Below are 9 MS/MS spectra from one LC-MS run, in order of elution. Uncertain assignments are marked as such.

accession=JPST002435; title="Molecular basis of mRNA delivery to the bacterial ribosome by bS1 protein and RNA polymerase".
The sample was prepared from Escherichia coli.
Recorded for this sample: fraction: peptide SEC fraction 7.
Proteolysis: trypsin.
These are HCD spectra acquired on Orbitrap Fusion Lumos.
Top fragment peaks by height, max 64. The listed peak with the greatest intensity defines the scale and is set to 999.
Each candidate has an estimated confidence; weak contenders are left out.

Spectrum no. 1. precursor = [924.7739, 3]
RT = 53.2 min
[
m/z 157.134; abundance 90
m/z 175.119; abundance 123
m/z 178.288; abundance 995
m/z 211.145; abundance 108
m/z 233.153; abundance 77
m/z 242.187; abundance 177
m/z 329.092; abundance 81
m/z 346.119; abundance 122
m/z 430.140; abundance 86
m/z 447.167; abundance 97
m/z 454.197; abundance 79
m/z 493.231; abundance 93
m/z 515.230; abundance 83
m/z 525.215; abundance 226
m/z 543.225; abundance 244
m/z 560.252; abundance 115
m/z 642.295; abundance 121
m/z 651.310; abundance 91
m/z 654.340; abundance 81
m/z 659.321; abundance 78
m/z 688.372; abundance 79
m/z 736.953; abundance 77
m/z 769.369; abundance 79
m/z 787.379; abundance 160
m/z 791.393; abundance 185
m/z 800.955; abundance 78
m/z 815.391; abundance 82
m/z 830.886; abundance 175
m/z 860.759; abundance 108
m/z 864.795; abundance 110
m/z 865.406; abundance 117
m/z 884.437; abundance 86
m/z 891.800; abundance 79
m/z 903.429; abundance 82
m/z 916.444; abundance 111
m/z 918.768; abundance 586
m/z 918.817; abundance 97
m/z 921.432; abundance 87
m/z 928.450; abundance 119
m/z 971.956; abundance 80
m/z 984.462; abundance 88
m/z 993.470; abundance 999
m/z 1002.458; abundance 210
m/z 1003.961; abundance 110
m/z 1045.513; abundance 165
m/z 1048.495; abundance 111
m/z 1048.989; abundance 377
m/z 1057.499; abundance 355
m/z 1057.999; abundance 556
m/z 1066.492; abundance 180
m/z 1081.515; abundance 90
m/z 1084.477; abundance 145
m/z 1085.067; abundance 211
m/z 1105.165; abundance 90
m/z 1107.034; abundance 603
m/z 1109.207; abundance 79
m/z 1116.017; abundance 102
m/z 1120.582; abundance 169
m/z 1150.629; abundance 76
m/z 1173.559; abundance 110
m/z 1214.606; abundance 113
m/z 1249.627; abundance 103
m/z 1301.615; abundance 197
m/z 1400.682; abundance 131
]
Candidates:
#1 QGC[+57.0215]TIVQPLDMEVGAGTSHPMTC[+71.0371]LR (confidence 70%)
Precursor neutral mass: 2771.300 Da
Annotated peaks:
- y1, 175.119
- internal PL, 211.145
- b3-NH3, 329.092
- b3, 346.119
- b4-NH3, 430.140
- b4, 447.167
- b5-NH3, 543.225
- b5, 560.252
- b6-NH3, 642.295
- y12^2, 651.310
- b6, 659.321
- b7-H2O, 769.369
- b7, 787.379
- y6, 791.393
- y15^2, 830.886
- b8, 884.437
- precursor-H2O^3, 918.768
- y7, 928.450
- y18-H2O^2, 984.462
- y18^2, 993.470
- y19-H2O^2, 1048.495
- y19-NH3^2, 1048.989
- y19^2, 1057.499
- y19^2 isotope, 1057.999
- y20^2, 1107.034
- y10, 1173.559
- y12, 1301.615
- y13, 1400.682

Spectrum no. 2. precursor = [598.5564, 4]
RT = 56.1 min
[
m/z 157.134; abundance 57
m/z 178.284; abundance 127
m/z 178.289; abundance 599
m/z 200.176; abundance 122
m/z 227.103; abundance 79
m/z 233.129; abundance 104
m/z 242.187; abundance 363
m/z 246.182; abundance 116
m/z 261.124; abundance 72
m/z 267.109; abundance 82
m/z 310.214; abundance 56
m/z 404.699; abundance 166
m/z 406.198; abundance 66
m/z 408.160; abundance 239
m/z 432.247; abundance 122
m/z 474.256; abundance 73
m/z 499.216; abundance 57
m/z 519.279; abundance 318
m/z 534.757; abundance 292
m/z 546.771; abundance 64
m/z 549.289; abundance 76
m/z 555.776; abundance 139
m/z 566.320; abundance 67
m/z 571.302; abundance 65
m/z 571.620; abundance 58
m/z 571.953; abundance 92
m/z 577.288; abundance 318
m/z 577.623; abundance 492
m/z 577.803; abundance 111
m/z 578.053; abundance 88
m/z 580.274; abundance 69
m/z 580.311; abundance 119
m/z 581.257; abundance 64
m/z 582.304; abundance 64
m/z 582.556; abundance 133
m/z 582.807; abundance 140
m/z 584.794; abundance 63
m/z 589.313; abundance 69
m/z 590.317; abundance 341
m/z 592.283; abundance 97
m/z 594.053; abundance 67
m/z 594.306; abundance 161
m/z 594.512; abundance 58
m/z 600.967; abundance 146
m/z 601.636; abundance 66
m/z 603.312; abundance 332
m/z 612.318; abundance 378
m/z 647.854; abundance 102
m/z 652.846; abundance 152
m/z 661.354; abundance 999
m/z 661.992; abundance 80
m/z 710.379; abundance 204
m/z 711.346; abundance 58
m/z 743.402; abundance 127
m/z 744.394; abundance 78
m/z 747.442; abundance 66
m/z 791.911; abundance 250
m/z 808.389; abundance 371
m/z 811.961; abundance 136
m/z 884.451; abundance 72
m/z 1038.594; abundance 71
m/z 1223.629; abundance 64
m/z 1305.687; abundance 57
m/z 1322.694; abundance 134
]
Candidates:
#1 EHTLFMHLTLVPYM[+15.9949]AASGEVK as its M+1 isotope (confidence 99%)
Formula: C108H168N26O31S2; Calculated mass: 2389.1810 Da; Precursor neutral mass: 2390.196 Da (M+1 peak)
Annotated peaks:
- internal PY-CO, 233.129
- y2, 246.182
- internal PY, 261.124
- b2, 267.109
- internal LVP, 310.214
- y8^2, 404.699
- internal PYM[+15.9949], 408.160
- y4, 432.247
- y5, 519.279
- y10^2, 534.757
- b9-H2O^2, 546.771
- b9^2, 555.776
- b14^3, 577.288
- b14^3 isotope, 577.623
- precursor-CH4SO^4, 582.304
- precursor-CH4SO^4 isotope, 582.556
- precursor-CH4SO^4 2nd isotope, 582.807
- y6, 590.317
- precursor-NH3^4, 594.053
- precursor-NH3^4 isotope, 594.306
- b15^3, 600.967
- b10-H2O^2, 603.312
- b10^2, 612.318
- b11-H2O^2, 652.846
- y7, 661.354
- b12^2, 710.379
- y8-CH4SO, 744.394
- b13^2, 791.911
- y8, 808.389
- b10, 1223.629
- b11, 1322.694

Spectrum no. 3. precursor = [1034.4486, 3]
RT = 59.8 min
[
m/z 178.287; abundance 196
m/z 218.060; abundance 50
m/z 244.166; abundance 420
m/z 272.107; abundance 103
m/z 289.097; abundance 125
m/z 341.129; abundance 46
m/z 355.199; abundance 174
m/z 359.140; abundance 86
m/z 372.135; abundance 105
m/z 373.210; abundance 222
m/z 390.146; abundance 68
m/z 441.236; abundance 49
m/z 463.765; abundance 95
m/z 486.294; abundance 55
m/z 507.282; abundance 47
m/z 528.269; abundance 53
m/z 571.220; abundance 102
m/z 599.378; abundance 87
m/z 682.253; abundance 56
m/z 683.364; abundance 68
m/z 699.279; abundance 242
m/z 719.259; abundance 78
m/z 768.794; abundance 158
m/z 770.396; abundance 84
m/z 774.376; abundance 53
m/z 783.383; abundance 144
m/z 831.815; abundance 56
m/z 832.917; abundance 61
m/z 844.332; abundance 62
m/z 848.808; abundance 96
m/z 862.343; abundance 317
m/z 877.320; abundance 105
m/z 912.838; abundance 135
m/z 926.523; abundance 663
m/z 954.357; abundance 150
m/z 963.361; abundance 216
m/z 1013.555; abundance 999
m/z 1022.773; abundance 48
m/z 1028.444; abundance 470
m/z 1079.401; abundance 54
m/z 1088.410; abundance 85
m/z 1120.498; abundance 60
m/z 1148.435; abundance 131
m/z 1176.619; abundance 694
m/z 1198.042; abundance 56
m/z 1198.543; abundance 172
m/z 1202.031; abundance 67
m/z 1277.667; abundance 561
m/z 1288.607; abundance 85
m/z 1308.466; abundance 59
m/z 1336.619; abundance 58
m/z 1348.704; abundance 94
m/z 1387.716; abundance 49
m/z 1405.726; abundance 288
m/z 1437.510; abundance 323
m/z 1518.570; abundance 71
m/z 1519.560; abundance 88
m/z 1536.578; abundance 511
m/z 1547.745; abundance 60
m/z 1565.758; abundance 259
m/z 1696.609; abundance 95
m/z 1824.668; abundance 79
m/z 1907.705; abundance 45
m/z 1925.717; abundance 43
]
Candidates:
#1 C[+39.9949]KSPDQYGDNC[+57.0215]EVC[+57.0215]GATYSPTELIEPK (confidence 75%)
Precursor neutral mass: 3100.324 Da
Annotated peaks:
- internal C[+57.0215]G, 218.060
- y2, 244.166
- b2, 272.107
- internal C[+57.0215]GA, 289.097
- b3-H2O, 341.129
- y3-H2O, 355.199
- b3, 359.140
- y3, 373.210
- internal C[+57.0215]GAT, 390.146
- internal PTEL, 441.236
- y8^2, 463.765
- y4, 486.294
- y9^2, 507.282
- b5, 571.220
- y5, 599.378
- b6-NH3, 682.253
- internal PTELIE, 683.364
- b6, 699.279
- b12^2, 719.259
- b13^2, 768.794
- y14-H2O^2, 774.376
- y14^2, 783.383
- y15^2, 832.917
- b7-H2O, 844.332
- b14^2, 848.808
- b7, 862.343
- b15^2, 877.320
- b16^2, 912.838
- y8, 926.523
- b17-H2O^2, 954.357
- b17^2, 963.361
- y9, 1013.555
- precursor-H2O^3, 1028.444
- b19-H2O^2, 1079.401
- b19^2, 1088.410
- y20^2, 1120.498
- b10, 1148.435
- y10, 1176.619
- y21^2, 1202.031
- y11, 1277.667
- b11, 1308.466
- y12, 1348.704
- y13-H2O, 1387.716
- y13, 1405.726
- b12, 1437.510
- b13-H2O, 1518.570
- b13-NH3, 1519.560
- b13, 1536.578
- y14-H2O, 1547.745
- y14, 1565.758
- b14, 1696.609
- b16, 1824.668
- b17-H2O, 1907.705
- b17, 1925.717

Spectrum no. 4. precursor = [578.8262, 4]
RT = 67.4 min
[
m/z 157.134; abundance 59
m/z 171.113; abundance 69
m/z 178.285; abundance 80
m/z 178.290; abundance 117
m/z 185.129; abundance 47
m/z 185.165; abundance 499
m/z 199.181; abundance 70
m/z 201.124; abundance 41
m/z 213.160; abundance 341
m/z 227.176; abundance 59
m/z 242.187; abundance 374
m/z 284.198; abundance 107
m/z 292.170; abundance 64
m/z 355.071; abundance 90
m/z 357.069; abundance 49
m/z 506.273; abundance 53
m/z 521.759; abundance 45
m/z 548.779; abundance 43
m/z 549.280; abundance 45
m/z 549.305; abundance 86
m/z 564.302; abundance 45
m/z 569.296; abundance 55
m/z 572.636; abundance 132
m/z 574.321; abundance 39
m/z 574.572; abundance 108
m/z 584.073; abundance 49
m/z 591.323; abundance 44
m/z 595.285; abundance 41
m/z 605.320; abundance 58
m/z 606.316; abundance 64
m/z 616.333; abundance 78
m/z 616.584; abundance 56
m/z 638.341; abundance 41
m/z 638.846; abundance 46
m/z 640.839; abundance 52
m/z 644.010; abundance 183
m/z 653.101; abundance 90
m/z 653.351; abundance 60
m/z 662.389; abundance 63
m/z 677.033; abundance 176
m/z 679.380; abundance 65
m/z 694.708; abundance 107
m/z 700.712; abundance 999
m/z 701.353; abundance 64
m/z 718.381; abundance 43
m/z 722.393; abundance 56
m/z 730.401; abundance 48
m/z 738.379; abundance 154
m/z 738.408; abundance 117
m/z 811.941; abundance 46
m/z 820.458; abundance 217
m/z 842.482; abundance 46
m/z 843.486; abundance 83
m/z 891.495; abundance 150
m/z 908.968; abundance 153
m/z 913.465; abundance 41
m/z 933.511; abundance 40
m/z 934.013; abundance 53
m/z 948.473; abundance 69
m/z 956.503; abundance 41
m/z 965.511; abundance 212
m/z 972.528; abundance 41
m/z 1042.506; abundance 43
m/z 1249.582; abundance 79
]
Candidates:
#1 VLAVIGM[+15.9949]LHDKDIAGTLAW[+31.9898]LK (confidence 35%)
Precursor neutral mass: 2311.276 Da
Annotated peaks:
- internal LA-CO, 157.134
- internal AV, 171.113
- internal LA, 185.129
- a2, 185.165
- b2, 213.160
- y2-H2O, 242.187
- b3, 284.198
- y4, 549.305
- precursor-H2O^4, 574.321
- precursor-NH3^4, 574.572
- y16^3, 606.316
- y17^3, 644.010
- y5, 662.389
- y18^3, 677.033
- y19^3, 700.712
- y20^3, 738.408
- y7, 820.458
- y8, 891.495
- y16^2, 908.968
- y17-CH4SO^2, 933.511
- y17-CH4SO^2 isotope, 934.013
- y17-H2O^2, 956.503
- y17^2, 965.511

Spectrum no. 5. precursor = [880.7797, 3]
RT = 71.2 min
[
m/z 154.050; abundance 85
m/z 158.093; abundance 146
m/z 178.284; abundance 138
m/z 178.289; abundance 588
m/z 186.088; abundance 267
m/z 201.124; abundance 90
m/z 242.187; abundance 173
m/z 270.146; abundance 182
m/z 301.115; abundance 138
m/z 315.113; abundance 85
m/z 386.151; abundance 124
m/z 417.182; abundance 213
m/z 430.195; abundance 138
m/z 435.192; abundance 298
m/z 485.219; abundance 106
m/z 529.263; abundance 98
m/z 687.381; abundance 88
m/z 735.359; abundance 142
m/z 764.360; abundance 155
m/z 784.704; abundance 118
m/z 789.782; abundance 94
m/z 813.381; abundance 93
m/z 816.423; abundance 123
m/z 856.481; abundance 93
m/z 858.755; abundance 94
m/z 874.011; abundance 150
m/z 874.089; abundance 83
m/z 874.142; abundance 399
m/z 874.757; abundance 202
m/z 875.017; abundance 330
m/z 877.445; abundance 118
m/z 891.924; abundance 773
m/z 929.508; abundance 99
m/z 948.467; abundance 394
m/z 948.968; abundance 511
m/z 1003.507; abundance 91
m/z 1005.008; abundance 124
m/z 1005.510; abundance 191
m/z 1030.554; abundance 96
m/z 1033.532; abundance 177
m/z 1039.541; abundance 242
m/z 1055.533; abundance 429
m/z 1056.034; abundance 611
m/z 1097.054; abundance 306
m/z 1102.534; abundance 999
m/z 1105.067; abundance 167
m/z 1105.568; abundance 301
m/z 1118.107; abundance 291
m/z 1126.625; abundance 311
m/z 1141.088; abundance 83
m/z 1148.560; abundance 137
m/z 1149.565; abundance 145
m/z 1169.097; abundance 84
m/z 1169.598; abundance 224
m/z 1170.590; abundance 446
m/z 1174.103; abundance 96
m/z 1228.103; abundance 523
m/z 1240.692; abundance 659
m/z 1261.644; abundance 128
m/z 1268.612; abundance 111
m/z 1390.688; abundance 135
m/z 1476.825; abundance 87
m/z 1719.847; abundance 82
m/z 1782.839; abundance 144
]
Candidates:
#1 DSVGAVTLIPEDETVTHPIMAWEK as its M+2 isotope (confidence 90%)
Formula: C117H184N28O39S; Calculated mass: 2637.2996 Da; Precursor neutral mass: 2639.317 Da (M+2 peak)
Annotated peaks:
- b5, 430.195
- b6, 529.263
- b9, 856.481
- y15^2, 891.924
- y16^2, 948.467
- y16^2 isotope, 948.968
- y17^2, 1005.008
- y17^2 isotope, 1005.510
- y18^2, 1055.533
- y18^2 isotope, 1056.034
- y19^2, 1105.067
- y19^2 isotope, 1105.568
- y21^2, 1169.097
- y21^2 isotope, 1169.598
- y15, 1782.839

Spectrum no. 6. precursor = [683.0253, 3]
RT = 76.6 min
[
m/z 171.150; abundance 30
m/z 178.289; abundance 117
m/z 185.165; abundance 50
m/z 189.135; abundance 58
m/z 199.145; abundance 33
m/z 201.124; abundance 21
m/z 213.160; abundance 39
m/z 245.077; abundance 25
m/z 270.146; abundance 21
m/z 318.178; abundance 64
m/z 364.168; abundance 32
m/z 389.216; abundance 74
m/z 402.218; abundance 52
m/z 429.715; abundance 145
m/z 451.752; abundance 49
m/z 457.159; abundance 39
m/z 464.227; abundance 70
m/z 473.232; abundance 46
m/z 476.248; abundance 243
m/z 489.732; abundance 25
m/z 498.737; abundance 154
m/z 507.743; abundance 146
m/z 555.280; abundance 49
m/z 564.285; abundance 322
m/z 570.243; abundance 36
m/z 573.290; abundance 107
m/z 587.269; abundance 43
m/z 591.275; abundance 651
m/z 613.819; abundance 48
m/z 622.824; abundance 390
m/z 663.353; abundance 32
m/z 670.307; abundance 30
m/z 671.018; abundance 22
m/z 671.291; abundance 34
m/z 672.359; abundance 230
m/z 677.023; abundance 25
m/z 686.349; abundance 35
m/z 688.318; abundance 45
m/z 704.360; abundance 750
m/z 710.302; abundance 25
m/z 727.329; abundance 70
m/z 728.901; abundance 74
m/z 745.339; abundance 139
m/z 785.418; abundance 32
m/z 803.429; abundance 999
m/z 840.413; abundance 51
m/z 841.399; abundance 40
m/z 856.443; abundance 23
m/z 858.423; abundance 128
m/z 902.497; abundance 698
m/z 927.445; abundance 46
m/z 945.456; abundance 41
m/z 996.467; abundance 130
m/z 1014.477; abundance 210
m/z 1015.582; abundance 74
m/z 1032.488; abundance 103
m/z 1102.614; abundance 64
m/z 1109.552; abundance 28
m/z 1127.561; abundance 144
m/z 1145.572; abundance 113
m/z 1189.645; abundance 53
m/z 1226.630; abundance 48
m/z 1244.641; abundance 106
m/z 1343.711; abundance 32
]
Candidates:
#1 QTDELTGLSSLVVLDSAER[+14.0157] (confidence 50%)
#2 QTDELTGLSSLVVLDSAE[+14.0157]R (confidence 35%)
These differ only in where the modification sits.
Precursor neutral mass: 2046.054 Da
Annotated peaks (first sequence):
- internal VV-CO, 171.150
- internal LV-CO, 185.165
- y1, 189.135
- internal VV, 199.145
- internal LS, 201.124
- internal LV, 213.160
- internal DE, 245.077
- y2, 318.178
- y3, 389.216
- y7^2, 402.218
- y8^2, 451.752
- b4-NH3, 457.159
- y4, 476.248
- b5-NH3, 570.243
- b5, 587.269
- y5, 591.275
- b6-H2O, 670.307
- b6-NH3, 671.291
- precursor-H2O^3, 677.023
- y6-H2O, 686.349
- b6, 688.318
- y6, 704.360
- b7-H2O, 727.329
- b7, 745.339
- y7-H2O, 785.418
- y7, 803.429
- b8-H2O, 840.413
- b8-NH3, 841.399
- b8, 858.423
- y8, 902.497
- b9-H2O, 927.445
- b9, 945.456
- b10-H2O, 1014.477
- y9, 1015.582
- b10, 1032.488
- y10, 1102.614
- b11-H2O, 1127.561
- b11, 1145.572
- y11, 1189.645
- b12-H2O, 1226.630
- b12, 1244.641
- b13, 1343.711

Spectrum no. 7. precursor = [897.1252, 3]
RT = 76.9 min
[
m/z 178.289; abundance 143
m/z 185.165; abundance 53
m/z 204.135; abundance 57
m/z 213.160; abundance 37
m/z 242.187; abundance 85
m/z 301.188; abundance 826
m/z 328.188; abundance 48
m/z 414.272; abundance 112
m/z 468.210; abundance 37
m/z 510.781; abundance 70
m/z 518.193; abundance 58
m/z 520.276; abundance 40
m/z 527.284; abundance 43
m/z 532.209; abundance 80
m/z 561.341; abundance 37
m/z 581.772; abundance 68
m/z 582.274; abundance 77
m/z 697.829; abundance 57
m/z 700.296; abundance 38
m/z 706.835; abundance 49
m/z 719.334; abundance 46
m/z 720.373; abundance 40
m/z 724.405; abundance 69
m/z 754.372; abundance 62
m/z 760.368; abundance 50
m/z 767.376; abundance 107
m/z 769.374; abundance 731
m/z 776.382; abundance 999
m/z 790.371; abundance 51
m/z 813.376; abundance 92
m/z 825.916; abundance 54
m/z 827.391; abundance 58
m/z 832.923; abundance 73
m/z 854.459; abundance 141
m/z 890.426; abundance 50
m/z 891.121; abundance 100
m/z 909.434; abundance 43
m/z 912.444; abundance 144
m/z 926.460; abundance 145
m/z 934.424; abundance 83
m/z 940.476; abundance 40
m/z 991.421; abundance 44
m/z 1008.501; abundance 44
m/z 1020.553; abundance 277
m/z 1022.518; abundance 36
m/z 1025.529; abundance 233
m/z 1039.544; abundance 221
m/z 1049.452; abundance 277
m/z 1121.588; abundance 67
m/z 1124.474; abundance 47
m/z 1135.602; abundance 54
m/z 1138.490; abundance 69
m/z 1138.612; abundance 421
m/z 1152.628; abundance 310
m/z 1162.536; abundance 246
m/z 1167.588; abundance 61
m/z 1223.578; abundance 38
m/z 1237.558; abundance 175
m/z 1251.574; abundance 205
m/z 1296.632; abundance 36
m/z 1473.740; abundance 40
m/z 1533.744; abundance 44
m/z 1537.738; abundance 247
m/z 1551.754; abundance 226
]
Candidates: unidentified
Precursor neutral mass: 2688.354 Da

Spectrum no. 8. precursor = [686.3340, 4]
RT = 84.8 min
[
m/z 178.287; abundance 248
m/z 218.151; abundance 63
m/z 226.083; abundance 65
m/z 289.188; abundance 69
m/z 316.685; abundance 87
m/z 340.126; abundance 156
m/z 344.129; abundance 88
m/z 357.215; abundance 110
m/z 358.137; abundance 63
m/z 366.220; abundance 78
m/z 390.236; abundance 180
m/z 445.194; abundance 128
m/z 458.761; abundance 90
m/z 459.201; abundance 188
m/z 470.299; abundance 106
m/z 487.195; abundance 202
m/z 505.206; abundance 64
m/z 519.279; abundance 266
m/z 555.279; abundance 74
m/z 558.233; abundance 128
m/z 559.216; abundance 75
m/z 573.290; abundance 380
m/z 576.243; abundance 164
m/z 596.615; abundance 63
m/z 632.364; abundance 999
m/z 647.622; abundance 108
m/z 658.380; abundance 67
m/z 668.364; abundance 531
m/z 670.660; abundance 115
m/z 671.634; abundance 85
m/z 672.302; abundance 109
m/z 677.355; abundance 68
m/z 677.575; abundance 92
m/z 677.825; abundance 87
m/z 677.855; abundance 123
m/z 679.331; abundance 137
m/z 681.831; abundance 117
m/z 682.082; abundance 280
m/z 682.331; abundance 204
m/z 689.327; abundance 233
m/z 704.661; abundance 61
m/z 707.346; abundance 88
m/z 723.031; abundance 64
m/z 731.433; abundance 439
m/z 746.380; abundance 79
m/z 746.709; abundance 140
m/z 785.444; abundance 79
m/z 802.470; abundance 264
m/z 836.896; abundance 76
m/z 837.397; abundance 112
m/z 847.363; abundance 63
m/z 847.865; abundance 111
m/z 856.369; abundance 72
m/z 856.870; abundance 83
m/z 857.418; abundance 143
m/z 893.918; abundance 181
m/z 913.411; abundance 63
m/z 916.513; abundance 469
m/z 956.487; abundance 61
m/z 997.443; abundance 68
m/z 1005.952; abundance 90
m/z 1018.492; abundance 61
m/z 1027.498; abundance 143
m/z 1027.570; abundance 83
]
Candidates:
#1 ENNFALPAVNC[+57.0215]VGTDSINAVLETAAK plus an aluminium ion in place of three protons (+23.958 Da), site not determined (confidence 90%)
Precursor neutral mass: 2741.307 Da
Annotated peaks:
- y2, 218.151
- b2-H2O, 226.083
- y3, 289.188
- y6^2, 316.685
- b3-H2O, 340.126
- y7-H2O^2, 357.215
- b3, 358.137
- y7^2, 366.220
- y4, 390.236
- y9^2, 458.761
- b4-H2O, 487.195
- b4, 505.206
- y5, 519.279
- b5-H2O, 558.233
- b5-NH3, 559.216
- b5, 576.243
- y6, 632.364
- b6-NH3, 672.302
- precursor-H2O^4, 681.831
- precursor-NH3^4, 682.082
- precursor-NH3^4 isotope, 682.331
- b6, 689.327
- y14^2, 707.346
- y7, 731.433
- y8-NH3, 785.444
- y8, 802.470
- y16^2, 836.896
- y16^2 isotope, 837.397
- b8, 857.418
- y17^2, 893.918
- y9, 916.513
- b9, 956.487
- y20-H2O^2, 1018.492
- y20^2, 1027.498

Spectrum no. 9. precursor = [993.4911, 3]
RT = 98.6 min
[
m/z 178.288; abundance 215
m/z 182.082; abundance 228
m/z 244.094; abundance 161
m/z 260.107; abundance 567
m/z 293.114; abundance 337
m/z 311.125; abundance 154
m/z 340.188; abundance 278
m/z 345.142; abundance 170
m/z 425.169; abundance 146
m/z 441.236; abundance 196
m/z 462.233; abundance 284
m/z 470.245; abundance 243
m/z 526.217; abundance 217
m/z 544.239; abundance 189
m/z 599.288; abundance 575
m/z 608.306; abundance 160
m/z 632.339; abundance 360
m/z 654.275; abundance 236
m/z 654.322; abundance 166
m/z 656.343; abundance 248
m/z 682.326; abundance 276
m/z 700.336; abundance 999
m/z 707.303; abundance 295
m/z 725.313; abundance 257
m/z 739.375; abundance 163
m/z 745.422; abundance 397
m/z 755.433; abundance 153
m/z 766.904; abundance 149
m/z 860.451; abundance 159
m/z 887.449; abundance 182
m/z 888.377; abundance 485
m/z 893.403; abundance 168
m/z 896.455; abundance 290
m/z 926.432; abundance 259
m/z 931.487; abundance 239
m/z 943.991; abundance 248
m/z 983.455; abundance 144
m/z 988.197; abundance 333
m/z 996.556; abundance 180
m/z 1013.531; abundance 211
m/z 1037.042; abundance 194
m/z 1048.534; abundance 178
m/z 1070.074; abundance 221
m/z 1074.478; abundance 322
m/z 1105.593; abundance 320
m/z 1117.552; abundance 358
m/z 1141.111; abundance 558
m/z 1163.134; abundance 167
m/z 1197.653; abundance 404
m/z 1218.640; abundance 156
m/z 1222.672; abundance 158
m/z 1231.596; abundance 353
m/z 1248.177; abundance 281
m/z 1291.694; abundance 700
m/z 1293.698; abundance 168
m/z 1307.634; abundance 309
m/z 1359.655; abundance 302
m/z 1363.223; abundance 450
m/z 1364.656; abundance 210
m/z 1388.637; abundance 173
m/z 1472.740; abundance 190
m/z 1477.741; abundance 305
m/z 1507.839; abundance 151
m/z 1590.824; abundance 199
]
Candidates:
#1 VC[+57.0215]PIETPEGPNIGLINSLSVYAQTNEY (confidence 99%)
Formula: C131H204N32O45S; Calculated mass: 2977.4379 Da; Precursor neutral mass: 2977.451 Da
Annotated peaks:
- y1, 182.082
- b2, 260.107
- y2-H2O, 293.114
- y2, 311.125
- internal PIE, 340.188
- internal TNE, 345.142
- y3, 425.169
- internal PIET, 441.236
- internal VYAQ, 462.233
- b4, 470.245
- y4, 526.217
- b5, 599.288
- internal PEGPNI, 608.306
- y5, 654.275
- b6-H2O, 682.326
- b6, 700.336
- y6-H2O, 707.303
- y6, 725.313
- y7, 888.377
- b8, 926.432
- b9, 983.455
- y9, 1074.478
- b12, 1307.634
- b13, 1364.656
- y12, 1388.637
- b14, 1477.741
- b15, 1590.824